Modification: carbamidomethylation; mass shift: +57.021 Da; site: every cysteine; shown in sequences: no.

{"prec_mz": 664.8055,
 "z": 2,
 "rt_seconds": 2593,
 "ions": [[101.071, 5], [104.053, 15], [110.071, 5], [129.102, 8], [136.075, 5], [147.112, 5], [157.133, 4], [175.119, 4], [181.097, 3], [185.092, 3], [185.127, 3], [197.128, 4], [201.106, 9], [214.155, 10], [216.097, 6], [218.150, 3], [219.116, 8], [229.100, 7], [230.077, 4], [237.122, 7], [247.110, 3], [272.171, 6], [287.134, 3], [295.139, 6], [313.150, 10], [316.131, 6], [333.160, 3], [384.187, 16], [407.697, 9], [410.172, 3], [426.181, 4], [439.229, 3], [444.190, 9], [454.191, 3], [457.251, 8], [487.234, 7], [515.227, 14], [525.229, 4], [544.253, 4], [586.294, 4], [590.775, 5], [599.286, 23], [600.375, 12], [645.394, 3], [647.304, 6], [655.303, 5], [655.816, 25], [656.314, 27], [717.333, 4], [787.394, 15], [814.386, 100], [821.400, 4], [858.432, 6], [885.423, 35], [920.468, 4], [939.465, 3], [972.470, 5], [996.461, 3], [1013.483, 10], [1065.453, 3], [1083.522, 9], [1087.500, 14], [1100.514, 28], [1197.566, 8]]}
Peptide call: MPSQAPMEGQPR
Certainty: 99%
Molecular formula: C54H89N17O18S2 | Calculated mass: 1327.6013 Da | Explained intensity: 61% | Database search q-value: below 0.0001 | Observed mass: 1327.596 Da
Marked peaks:
175.119	y1
272.171	y2
457.251	y4
586.294	y5
717.333	y6
814.386	y7
407.697	y7²⁺
885.423	y8
1013.483	y9
1100.514	y10
1197.566	y11
599.286	y11²⁺
229.100	b2
316.131	b3
444.190	b4
515.227	b5
996.461	y9-NH3
590.775	y11-NH3²⁺
426.181	b4-H2O
201.106	a2
487.234	a5
185.092	int PS
216.097	int SQ
287.134	int SQA
295.139	int PSQ-H2O
313.150	int PSQ
384.187	int PSQA
101.071	imm. Q
104.053	imm. M

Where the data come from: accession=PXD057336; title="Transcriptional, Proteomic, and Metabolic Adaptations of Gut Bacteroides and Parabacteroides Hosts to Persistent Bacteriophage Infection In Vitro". Proteins were subjected to digestion with trypsin. Note that the data were acquired on Orbitrap Exploris 480 with HCD fragmentation.